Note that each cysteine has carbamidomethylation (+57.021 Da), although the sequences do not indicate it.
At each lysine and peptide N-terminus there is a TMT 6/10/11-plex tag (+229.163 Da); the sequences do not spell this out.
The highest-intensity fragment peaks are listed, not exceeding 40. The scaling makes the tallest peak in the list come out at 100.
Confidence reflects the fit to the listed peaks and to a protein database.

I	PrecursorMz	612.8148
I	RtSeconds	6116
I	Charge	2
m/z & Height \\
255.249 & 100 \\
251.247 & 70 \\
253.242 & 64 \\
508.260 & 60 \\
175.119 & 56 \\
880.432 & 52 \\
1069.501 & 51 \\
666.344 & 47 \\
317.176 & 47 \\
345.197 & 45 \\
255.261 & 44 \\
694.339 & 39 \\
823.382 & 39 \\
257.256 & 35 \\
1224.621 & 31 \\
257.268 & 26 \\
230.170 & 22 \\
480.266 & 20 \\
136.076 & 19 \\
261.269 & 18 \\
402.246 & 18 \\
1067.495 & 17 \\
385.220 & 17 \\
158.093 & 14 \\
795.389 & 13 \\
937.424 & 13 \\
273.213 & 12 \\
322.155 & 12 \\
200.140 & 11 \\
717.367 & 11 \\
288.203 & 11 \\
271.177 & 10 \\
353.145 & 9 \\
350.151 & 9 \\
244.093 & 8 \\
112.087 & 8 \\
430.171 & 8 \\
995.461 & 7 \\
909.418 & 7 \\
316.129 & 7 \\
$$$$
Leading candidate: DYWENIR
Conf.: 0.99
Alternatives: -
PTMs: only the fixed ones
Elemental formula: C53[13C]4H82N13[15N]O16
Bond coverage: 6 of 6
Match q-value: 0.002
Measured neutral mass: 1223.615 Da
Order not shown by the fragments: none
Peak annotations: 112.087 is R-NH3 immonium | 136.076 is Y immonium | 158.093 is y1-NH3 | 175.119 is y1 | 230.170 is tag ion | 244.093 is int. EN | 271.177 is y2-NH3 | 288.203 is y2 | 316.129 is int. WE | 322.155 is int. YW-CO | 345.197 is b1 | 350.151 is int. YW | 385.220 is y3-NH3 | 402.246 is y3 | 430.171 is int. WEN | 480.266 is a2 | 508.260 is b2 | 666.344 is a3 | 694.339 is b3 | 717.367 is y5 | 795.389 is a4 | 823.382 is b4 | 880.432 is y6 | 937.424 is b5 | 1224.621 is precursor

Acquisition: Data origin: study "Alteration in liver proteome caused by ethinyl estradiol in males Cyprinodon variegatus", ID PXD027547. Sample species: Cyprinodon variegatus. Conditions of this sample: run type: fraction series; material: liver; sex: male; TMT mix: 5 ethinyl estradiol 100 ng/L pools and 5 solvent control (DMSO) pools; time: 7 days exposure. Proteins were cut into peptides with trypsin. What were the spectra measured on? LTQ Orbitrap Elite.